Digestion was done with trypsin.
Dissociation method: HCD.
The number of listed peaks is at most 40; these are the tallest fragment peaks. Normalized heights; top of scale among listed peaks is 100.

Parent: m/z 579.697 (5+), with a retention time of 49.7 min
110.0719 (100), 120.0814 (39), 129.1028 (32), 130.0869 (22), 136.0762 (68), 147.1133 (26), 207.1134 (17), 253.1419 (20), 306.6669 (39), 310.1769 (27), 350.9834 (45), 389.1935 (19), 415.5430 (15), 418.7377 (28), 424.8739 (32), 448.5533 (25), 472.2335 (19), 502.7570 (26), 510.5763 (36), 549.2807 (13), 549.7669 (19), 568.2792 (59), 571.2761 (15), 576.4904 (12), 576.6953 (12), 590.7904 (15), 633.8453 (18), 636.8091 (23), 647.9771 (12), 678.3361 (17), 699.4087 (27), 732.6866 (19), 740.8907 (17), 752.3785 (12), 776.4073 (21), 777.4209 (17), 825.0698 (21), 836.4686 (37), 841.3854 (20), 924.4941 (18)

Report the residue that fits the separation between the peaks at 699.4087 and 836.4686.
Observed difference: 137.0599. Matching residue: histidine (H). Residue mass: 137.0589.

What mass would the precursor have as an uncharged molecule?
Result 2893.449 Da; calc: (m/z − 1.00728) × 5.

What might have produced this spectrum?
{"HKNPYHNLMHAADVTQ[Deamidated]TVHYLLYK": "98%"}

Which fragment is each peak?
110.07,imm H
129.10,y1-H2O
130.09,y1-NH3
136.08,imm Y
147.11,y1
310.18,y2
389.19,b6^2
418.74,y6^2
424.87,b10^3
448.55,b11^3
472.23,b12^3
502.76,b8^2
510.58,b13^3
568.28,b9^2
633.85,y10^2
636.81,b10^2
699.41,y5
732.69,b19^3
740.89,y12^2
752.38,y19^3
776.41,y13^2
836.47,y6

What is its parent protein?
Dual specificity calcium/calmodulin-dependent 3',5'-cyclic nucleotide phosphodiesterase 1C (PDE1C, Q14123), residues 223 to 246.

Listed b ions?
b6, b8, b9, b10, b11, b12, b13 and b19.

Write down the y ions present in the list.
y1, y2, y5, y6, y10, y12, y13 and y19.

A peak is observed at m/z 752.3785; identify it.
The ion y19^3 accounts for m/z 752.3785: the last 19 residues (HNLMHAADVTQTVHYLLYK), charge 3+.